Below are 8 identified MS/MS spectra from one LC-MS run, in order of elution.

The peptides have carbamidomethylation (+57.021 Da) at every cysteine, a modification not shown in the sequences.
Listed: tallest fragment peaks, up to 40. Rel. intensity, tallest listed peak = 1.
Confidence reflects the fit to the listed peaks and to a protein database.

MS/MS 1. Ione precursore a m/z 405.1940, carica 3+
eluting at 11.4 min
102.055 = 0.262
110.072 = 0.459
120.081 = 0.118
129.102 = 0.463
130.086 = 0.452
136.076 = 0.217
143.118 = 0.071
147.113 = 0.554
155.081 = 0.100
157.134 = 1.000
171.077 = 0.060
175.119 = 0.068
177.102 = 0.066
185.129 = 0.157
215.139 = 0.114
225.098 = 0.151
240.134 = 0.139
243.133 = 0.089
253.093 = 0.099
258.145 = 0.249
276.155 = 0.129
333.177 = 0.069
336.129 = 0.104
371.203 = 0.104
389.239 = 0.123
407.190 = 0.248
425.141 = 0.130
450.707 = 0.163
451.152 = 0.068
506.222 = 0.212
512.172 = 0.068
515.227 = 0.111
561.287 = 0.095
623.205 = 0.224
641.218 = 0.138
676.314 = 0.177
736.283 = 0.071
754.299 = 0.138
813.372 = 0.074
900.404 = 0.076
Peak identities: 147.113 (y_1 +K), 276.155 (y_2 +E), 389.239 (y_3 +I), 561.287 (y_5 +GD), 676.314 (y_6 +D), 813.372 (y_7 +H), 407.190 (y_7^2+), 900.404 (y_8 +S), 450.707 (y_8^2+), 515.227 (y_9^2+ +E), 185.129 (b_2 +AL), 129.102 (y_1-H2O), 130.086 (y_1-NH3), 258.145 (y_2-H2O), 506.222 (y_9-H2O^2+), 157.134 (a_2), 215.139 (int. LE-CO), 225.098 (int. SH), 243.133 (int. LE), 253.093 (int. HD), 425.141 (int. HDGD), 102.055 (immonium E), 110.072 (immonium H)
First choice: ALESHDGDIEK
Posterior probability: 99%
Also possible: none
Precursor error: -1.7 ppm
Cleavages seen: 8 of 10
Neutral mass: 1212.560 Da
Order not fixed by the main ion series: A1-L2, G7-D8

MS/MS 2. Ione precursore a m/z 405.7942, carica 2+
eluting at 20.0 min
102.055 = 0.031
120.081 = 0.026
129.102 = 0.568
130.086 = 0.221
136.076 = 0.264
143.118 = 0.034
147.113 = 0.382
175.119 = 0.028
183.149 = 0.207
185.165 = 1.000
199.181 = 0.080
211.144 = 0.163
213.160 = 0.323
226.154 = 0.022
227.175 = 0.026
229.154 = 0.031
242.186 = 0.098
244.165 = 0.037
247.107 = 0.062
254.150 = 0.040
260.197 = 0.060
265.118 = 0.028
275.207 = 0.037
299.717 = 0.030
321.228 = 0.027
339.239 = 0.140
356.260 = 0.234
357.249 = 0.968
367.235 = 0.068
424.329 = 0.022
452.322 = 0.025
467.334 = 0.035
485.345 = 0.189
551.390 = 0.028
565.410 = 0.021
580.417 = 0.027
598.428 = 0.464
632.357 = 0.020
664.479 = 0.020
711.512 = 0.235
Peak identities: 147.113 (y_1 +K), 260.197 (y_2 +I), 357.249 (y_3 +P), 485.345 (y_4 +K), 598.428 (y_5 +L), 299.717 (y_5^2+), 711.512 (y_6 +L), 356.260 (y_6^2+), 213.160 (b_2 +VL), 551.390 (b_5 +LKP), 664.479 (b_6 +I), 129.102 (y_1-H2O), 130.086 (y_1-NH3), 242.186 (y_2-H2O), 339.239 (y_3-H2O), 467.334 (y_4-H2O), 185.165 (a_2), 183.149 (int. PI-CO), 199.181 (int. LL-CO), 211.144 (int. PI), 226.154 (int. KP), 227.175 (int. LL), 452.322 (int. LLKP)
First choice: VLLKPIK
Posterior probability: 98%
Also possible: none
Precursor error: -0.0 ppm
Cleavages seen: 6 of 6
Neutral mass: 809.574 Da
Order not fixed by the main ion series: none

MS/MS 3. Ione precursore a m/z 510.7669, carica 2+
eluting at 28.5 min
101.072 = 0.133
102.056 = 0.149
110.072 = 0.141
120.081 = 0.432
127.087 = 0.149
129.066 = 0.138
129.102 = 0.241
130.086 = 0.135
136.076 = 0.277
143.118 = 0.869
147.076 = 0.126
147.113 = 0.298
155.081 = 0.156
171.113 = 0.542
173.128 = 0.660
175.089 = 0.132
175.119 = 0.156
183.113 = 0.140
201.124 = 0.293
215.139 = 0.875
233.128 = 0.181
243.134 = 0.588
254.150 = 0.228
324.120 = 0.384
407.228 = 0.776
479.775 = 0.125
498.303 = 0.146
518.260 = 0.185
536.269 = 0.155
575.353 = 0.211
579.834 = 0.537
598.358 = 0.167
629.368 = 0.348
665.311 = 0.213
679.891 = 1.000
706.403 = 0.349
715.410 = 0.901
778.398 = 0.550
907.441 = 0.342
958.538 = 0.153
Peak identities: 147.113 (y_1 +K), 407.228 (y_3 +PY), 536.269 (y_4 +E), 665.311 (y_5 +E), 778.398 (y_6 +I), 907.441 (y_7 +E), 243.134 (b_2 +IE), 129.102 (y_1-H2O), 130.086 (y_1-NH3), 518.260 (y_4-H2O), 215.139 (a_2), 102.056 (immonium E), 136.076 (immonium Y)
First choice: IEIEEPYK
Posterior probability: 99%
Also possible: none
Precursor error: +1.7 ppm
Cleavages seen: 6 of 7
Neutral mass: 1019.519 Da
Order not fixed by the main ion series: P6-Y7

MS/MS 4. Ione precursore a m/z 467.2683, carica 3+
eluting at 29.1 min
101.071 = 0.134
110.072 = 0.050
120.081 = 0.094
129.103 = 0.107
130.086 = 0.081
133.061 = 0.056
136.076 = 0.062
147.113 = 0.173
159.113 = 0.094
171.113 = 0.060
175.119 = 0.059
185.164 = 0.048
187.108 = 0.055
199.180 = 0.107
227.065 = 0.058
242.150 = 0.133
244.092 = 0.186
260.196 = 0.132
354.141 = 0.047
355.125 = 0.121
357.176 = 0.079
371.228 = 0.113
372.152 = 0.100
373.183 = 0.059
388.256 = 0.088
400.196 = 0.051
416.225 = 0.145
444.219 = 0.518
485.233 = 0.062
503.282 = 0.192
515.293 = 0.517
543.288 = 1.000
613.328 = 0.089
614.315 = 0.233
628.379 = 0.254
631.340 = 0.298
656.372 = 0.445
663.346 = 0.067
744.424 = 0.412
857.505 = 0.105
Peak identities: 147.113 (y_1 +K), 260.196 (y_2 +L), 388.256 (y_3 +Q), 503.282 (y_4 +D), 631.340 (y_5 +Q), 744.424 (y_6 +L), 857.505 (y_7 +I), 373.183 (b_3 +RDT), 444.219 (b_4 +A), 543.288 (b_5 +V), 656.372 (b_6 +I), 129.103 (y_1-H2O), 130.086 (y_1-NH3), 371.228 (y_3-NH3), 613.328 (y_5-H2O), 614.315 (y_5-NH3), 416.225 (a_4), 515.293 (a_5), 628.379 (a_6), 171.113 (int. AV), 242.150 (int. LQ), 244.092 (int. QD), 357.176 (int. LQD), 372.152 (int. QDQ), 485.233 (int. LQDQ), 101.071 (immonium Q)
First choice: RDTAVILQDQLK
Posterior probability: 99%
Also possible: none
Precursor error: -0.0 ppm
Cleavages seen: 9 of 11
Neutral mass: 1398.783 Da
Order not fixed by the main ion series: R1-T3

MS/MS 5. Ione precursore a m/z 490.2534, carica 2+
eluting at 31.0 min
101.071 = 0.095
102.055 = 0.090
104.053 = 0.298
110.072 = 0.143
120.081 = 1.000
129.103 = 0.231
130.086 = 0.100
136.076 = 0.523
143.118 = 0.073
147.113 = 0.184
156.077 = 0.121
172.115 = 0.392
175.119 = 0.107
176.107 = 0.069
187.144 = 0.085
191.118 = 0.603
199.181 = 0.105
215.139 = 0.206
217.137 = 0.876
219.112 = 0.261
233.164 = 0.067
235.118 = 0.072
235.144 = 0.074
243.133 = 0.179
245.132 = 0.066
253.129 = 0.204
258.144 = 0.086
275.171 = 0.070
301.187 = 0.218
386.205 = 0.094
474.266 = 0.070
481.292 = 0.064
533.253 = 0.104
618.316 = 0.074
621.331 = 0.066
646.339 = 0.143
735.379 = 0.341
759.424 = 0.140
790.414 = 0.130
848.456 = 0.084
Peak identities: 147.113 (y_1 +K), 474.266 (y_4 +NNV), 621.331 (y_5 +F), 735.379 (y_6 +N), 848.456 (y_7 +I), 245.132 (b_2 +MI), 129.103 (y_1-H2O), 130.086 (y_1-NH3), 217.137 (a_2), 104.053 (immonium M), 120.081 (immonium F)
First choice: MINFNNVK
Posterior probability: 99%
Also possible: none
Precursor error: -3.5 ppm
Cleavages seen: 5 of 7
Neutral mass: 978.492 Da
Order not fixed by the main ion series: N5-V7

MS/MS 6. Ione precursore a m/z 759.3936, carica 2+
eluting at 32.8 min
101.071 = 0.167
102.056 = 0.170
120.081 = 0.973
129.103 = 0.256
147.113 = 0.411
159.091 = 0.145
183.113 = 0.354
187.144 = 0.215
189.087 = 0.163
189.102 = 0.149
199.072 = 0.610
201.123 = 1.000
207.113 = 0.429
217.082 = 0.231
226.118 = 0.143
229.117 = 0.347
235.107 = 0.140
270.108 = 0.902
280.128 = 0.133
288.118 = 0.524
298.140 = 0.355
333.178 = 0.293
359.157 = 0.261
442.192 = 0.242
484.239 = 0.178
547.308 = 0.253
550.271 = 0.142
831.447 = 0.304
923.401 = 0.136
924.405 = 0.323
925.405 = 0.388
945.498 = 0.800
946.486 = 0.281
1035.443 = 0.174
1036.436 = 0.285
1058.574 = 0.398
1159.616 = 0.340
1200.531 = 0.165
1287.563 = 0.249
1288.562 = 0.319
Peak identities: 147.113 (y_1 +K), 333.178 (y_3 +GE), 547.308 (y_5 +TI), 831.447 (y_8 +GNL), 945.498 (y_9 +N), 1058.574 (y_10 +L), 1159.616 (y_11 +T), 217.082 (b_2 +DT), 288.118 (b_3 +A), 359.157 (b_4 +A), 129.103 (y_1-H2O), 199.072 (b_2-H2O), 270.108 (b_3-H2O), 442.192 (b_5-H2O), 189.087 (a_2), 102.056 (immonium E)
First choice: DTAATLNGNLTIGEK
Posterior probability: 99%
Also possible: none
Precursor error: -0.4 ppm
Cleavages seen: 9 of 14
Neutral mass: 1516.773 Da
Order not fixed by the main ion series: D1-T2, G8-L10, T11-I12, G13-E14

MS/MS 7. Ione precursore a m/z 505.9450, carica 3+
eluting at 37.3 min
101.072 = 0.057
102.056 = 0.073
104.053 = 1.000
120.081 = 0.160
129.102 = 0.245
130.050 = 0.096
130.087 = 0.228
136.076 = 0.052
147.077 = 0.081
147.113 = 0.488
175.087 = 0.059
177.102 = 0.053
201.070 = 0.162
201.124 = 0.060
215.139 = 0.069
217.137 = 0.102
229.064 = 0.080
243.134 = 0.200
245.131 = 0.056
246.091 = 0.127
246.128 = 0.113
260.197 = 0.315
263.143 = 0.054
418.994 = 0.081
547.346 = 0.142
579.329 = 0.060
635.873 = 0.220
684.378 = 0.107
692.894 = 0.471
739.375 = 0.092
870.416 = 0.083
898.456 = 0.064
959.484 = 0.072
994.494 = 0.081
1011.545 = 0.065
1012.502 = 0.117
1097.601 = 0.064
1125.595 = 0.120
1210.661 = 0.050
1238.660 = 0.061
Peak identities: 147.113 (y_1 +K), 260.197 (y_2 +I), 547.346 (y_5 +SSI), 579.329 (y_10^2+), 635.873 (y_11^2+ +I), 692.894 (y_12^2+ +N), 246.091 (b_2 +MN), 870.416 (b_7), 129.102 (y_1-H2O), 130.087 (y_1-NH3), 684.378 (y_12-NH3^2+), 229.064 (b_2-NH3), 201.124 (int. SI), 102.056 (immonium E), 104.053 (immonium M)
First choice: MNIRPEEVSSIIK
Posterior probability: 99%
Also possible: none
Precursor error: +0.3 ppm
Cleavages seen: 7 of 12
Neutral mass: 1514.813 Da
Order not fixed by the main ion series: R4-E7, S9-I11

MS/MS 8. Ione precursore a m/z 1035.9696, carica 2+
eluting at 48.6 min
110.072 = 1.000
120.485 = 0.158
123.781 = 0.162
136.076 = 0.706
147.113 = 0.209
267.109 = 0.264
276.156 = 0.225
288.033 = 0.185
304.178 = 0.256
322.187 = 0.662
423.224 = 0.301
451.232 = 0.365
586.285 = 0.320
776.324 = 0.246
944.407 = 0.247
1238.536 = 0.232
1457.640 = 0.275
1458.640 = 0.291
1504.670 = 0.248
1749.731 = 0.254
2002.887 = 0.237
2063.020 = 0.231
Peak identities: 147.113 (y_1 +K), 276.156 (y_2 +E), 423.224 (y_3 +F), 586.285 (y_4 +Y), 1457.640 (y_11), 1749.731 (y_13 +EY), 322.187 (b_3 +AIH), 451.232 (b_4 +E), 304.178 (b_3-H2O), 267.109 (int. HE), 110.072 (immonium H), 136.076 (immonium Y), 1458.640 (y_11 iso1)
First choice: AIHEYTESLYDYYFEK
Posterior probability: 90%
Also possible: none
Precursor error: -0.6 ppm
Cleavages seen: 7 of 15
Neutral mass: 2069.925 Da
Order not fixed by the main ion series: A1-H3, T6-Y12

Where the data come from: Proteolytic enzyme: trypsin. Note that the data were acquired on Q Exactive HF with HCD fragmentation.